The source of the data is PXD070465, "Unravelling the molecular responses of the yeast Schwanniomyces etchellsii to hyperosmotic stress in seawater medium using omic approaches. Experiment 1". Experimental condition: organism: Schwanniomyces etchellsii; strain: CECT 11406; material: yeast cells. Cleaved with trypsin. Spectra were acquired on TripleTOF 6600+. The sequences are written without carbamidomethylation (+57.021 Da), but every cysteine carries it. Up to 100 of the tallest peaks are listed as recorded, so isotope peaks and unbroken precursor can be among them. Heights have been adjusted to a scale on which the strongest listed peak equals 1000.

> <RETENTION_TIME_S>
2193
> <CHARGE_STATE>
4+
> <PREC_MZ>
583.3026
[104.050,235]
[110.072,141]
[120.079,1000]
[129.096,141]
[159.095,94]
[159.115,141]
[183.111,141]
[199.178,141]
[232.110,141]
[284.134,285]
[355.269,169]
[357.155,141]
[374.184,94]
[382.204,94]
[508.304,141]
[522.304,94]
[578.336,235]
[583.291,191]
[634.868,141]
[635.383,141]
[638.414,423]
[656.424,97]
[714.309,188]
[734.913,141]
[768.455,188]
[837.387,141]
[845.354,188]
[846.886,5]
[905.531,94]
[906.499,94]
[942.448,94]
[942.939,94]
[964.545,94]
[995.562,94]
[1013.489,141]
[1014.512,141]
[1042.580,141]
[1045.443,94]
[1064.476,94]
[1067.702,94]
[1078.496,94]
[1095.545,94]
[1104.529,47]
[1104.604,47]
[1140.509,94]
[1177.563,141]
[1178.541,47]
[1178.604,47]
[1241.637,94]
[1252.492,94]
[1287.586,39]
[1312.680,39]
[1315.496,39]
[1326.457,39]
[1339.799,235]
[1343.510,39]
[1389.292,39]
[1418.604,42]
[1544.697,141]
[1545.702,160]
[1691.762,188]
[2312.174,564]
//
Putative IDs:
#1 QVMKEDMEALIHHFLLFTK | 90%
Modifications: none
Formula: C107H168N26O28S2
Calculated mass: 2329.1963 Da
Explained intensity: 41%
Ions assigned: 508.304 = y4, 768.455 = y6, 905.531 = y7, 1042.580 = y8, 578.336 = y9^2, 634.868 = y10^2, 1339.799 = y11, 734.913 = y12^2, 714.309 = b6-NH3, 845.354 = b7-NH3, 1045.443 = b9-NH3, 1544.697 = b13-H2O, 1545.702 = b13-NH3, 1691.762 = b14-H2O, 846.886 = b14-NH3^2, 104.050 = Imm-M, 110.072 = Imm-H, 120.079 = Imm-F